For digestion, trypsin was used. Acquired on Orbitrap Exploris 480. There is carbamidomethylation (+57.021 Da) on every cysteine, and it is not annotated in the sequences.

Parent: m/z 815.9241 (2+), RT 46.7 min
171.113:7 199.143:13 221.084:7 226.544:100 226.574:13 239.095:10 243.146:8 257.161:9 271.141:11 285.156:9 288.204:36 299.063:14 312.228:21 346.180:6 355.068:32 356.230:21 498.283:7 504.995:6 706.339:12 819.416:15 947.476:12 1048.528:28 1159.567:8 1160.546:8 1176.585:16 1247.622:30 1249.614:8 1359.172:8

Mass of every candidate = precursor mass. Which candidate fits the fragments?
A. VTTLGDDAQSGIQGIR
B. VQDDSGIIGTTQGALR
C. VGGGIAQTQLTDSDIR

C (VGGGIAQTQLTDSDIR).

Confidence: high
Peak labels:
| m/z | ion |
|---|---|
| 288.20 | y2 |
| 706.34 | y6 |
| 819.42 | y7 |
| 947.48 | y8 |
| 1048.53 | y9 |
| 1176.59 | y10 |
| 1247.62 | y11 |
| 271.14 | b4 |
| 1159.57 | y10-NH3 |
| 243.15 | a4 |
| 285.16 | int. GGGI |